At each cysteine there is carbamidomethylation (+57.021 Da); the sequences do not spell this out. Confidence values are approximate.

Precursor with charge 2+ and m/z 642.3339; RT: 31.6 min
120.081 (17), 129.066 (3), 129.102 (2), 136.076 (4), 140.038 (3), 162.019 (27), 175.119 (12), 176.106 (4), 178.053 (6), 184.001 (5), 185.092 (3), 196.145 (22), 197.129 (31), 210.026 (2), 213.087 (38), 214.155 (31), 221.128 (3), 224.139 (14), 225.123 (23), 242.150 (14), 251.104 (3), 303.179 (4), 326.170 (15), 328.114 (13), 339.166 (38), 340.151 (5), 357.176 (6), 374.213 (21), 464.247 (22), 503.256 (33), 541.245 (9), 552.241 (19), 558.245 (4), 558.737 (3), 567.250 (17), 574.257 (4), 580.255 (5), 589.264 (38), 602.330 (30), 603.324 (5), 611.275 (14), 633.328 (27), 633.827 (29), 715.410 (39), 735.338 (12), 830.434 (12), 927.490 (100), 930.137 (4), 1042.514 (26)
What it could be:
#1 QLDPDLVEAQR 0.99
Mods: none
Calculated mass: 1282.6517 Da
Share of listed intensity explained: 68%
Order taken from the database: Q1-L2
Ion assignments:
- 927.49: y8
- 715.41: y6
- 339.17: b3-H2O
- 213.09: internal DP
- 503.26: y4
- 214.16: a2
- 602.33: y5
- 633.83: p-H2O(2+)+i
- 633.33: p-H2O(2+)
- 1042.51: y9
- 225.12: b2-NH3
- 464.25: y8(2+)
- 374.21: y3
- 326.17: internal LDP
- 242.15: b2
- 224.14: b2-H2O
- 328.11: internal DPD
- 830.43: y7
- 175.12: y1
- 357.18: b3
- 340.15: b3-NH3
- 303.18: y2
- 185.09: internal DP-CO

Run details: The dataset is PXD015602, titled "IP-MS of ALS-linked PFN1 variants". The sample was prepared from Homo sapiens. enzyme=trypsin. The instrument in this experiment was Q Exactive; ions were fragmented by HCD.